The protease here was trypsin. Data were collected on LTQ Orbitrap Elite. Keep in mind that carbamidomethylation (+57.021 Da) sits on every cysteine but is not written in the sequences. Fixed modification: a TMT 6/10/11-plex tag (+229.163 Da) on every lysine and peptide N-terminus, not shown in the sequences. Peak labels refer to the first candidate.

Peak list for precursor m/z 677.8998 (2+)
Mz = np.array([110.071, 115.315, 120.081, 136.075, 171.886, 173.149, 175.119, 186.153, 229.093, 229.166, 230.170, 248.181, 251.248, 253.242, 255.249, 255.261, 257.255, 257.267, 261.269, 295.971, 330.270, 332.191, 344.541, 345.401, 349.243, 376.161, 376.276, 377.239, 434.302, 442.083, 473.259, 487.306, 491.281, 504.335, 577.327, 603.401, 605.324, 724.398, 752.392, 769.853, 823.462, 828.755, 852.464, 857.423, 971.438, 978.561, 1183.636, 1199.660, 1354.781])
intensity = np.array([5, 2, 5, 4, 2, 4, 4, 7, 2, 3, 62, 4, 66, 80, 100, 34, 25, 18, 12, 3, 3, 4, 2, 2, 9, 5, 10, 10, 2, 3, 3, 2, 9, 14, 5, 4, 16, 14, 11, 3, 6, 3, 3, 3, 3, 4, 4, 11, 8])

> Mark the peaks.
y1 = 376.28 | y2 = 504.34 | y3 = 603.40 | y6 = 978.56 | b1 = 377.24 | b2 = 491.28 | b3 = 605.32 | b4 = 752.39 | y2-NH3 = 487.31 | a1 = 349.24 | a3 = 577.33 | a4 = 724.40 | prec = 1354.78 | immonium F = 120.08 | cleaved tag = 230.17

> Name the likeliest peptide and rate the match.
FNNFVQK
Assignment confidence: 99%

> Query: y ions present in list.
y1, y2, y3 and y6.

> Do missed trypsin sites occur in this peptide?
Zero.